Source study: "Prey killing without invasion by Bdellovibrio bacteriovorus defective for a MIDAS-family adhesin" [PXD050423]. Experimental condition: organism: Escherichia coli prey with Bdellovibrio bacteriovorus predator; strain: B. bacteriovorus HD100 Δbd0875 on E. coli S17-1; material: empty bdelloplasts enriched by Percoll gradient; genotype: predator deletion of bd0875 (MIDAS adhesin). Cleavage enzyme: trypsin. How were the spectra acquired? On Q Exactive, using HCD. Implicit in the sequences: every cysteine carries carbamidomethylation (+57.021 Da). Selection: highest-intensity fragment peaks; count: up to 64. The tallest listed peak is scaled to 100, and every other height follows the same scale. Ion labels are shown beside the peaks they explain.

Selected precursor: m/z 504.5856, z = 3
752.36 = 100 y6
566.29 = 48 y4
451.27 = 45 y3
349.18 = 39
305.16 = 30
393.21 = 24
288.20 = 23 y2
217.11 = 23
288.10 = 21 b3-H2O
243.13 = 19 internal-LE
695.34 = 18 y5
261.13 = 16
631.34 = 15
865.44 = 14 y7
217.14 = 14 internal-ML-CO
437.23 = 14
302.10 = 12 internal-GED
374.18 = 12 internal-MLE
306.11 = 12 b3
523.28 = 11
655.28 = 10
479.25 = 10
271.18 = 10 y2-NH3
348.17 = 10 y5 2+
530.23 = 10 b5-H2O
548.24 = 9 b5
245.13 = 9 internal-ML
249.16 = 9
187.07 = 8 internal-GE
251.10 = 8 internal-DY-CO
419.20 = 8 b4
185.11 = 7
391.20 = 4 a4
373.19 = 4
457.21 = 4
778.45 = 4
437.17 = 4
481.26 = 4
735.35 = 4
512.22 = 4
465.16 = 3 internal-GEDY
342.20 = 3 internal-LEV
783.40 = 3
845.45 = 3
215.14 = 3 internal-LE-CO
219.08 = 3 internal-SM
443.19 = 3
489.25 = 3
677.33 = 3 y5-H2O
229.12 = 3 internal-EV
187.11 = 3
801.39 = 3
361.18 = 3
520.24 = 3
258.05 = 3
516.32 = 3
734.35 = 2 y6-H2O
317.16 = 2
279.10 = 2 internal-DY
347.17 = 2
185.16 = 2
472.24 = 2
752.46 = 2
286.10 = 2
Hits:
* SSMLEVLGEDYIR (prob. 99%)
Modifications: none | Elemental formula: C65H106N16O23S | Calculated monoisotopic mass: 1510.7337 Da | Cleavages seen: 9 of 12 | Order not fixed by the main ion series: S1-M3, I12-R13